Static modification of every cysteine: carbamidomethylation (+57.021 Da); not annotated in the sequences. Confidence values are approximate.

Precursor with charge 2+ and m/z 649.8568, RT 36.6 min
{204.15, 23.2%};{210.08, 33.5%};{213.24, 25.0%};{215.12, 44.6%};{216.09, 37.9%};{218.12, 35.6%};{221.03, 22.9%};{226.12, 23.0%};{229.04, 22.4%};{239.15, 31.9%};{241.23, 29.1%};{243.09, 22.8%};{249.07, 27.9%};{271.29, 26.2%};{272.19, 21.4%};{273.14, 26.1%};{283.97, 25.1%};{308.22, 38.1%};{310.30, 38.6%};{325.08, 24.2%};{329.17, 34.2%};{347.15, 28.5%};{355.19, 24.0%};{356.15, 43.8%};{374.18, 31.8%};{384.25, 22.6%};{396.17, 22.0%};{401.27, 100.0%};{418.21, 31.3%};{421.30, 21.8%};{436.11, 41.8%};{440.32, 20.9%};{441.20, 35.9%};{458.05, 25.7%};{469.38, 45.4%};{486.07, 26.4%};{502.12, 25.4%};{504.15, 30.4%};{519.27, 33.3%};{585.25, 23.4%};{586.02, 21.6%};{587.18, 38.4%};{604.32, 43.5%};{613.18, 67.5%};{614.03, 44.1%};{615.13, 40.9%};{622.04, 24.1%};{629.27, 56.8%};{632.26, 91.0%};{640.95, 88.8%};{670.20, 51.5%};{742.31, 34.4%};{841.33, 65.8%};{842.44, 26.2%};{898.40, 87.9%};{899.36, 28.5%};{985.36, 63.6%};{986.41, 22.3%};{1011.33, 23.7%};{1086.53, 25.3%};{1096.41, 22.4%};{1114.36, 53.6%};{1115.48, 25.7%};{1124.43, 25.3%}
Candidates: {"EATRPDLDLLR": 0.98}
Modified residues: none
Calculated monoisotopic mass: 1297.6990 Da
Precursor error: +0.0 ppm
Cleavages seen: 6 of 10
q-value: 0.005
Source protein: DNA polymerase III subunit tau (dnaX, P09122)
Taxon: Bacillus subtilis
Matched peaks:
* 401.27 = y3 +LLR
* 629.27 = y5 +LD
* 841.33 = y7 +PD
* 421.30 = y7^2
* 585.25 = y10^2 +ATR
* 458.05 = b4
* 670.20 = b6 +PD
* 898.40 = b8 +LD
* 1011.33 = b9 +L
* 1124.43 = b10 +L
* 384.25 = y3-17
* 283.97 = b3-18
* 440.32 = b4-18
* 640.95 = p-18^2
* 842.44 = y7 13C
* 899.36 = b8 13C

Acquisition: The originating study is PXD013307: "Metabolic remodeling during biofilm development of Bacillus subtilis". Organism of origin: Bacillus subtilis subsp. subtilis NCIB 3610 = ATCC 6051 = DSM 10. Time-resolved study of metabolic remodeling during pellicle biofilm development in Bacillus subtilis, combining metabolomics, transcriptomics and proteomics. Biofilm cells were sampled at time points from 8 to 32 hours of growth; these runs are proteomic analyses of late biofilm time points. Sample conditions: strain: NCIB 3610; material: pellicle biofilm cells; time: 32 h. Protein digestion was performed with trypsin. Which fragmentation method? HCD. Fragment masses are of low resolution, good to about 0.5 m/z.